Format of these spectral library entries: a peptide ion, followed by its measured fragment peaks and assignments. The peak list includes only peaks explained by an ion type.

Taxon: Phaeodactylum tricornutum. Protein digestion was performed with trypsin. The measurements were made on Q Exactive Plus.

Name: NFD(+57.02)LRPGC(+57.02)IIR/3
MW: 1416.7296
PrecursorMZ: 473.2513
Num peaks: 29
112.087 75 imm. R-NH3
120.080 772 imm. F
133.042 38 imm. C(cam)
158.092 65 y1-NH3
175.118 450 y1
234.123 395 a2
245.091 63 b2-NH3
258.143 148 int(D(+57.02)L-CO)
262.117 52 b2
270.191 57 y2-H2O
271.174 60 y2-NH3
286.138 41 int(D(+57.02)L)
288.201 115 y2
315.111 39 int(PGC(+57.02))
320.122 42 int(FD(+57.02))
358.198 131 y6^2+
401.285 107 y3
427.735 40 y7-NH3^2+
436.248 228 y7^2+
442.240 54 int(D(+57.02)LR)
492.790 853 y8^2+
561.313 55 y4
570.300 108 y9-NH3^2+
578.814 999 y9^2+
618.336 93 y5
652.348 212 y10^2+
698.364 43 y6-NH3
715.388 557 y6
854.462 60 y7-NH3
Estimated probability: 90%

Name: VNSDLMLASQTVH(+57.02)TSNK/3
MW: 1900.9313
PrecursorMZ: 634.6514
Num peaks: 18
147.112 999 y1
186.122 559 a2
197.091 569 b2-NH3
214.117 899 b2
261.155 311 y2
283.142 633 b3-H2O
317.107 294 int(NSD)
348.186 419 y3
449.234 330 y4
529.763 324 y9^2+
565.284 325 y10^2+
625.306 274 y5-H2O
643.312 795 y5
843.427 586 y7
971.476 338 y8
1058.517 777 y9
1129.555 882 y10
1242.634 470 y11
Estimated probability: 90%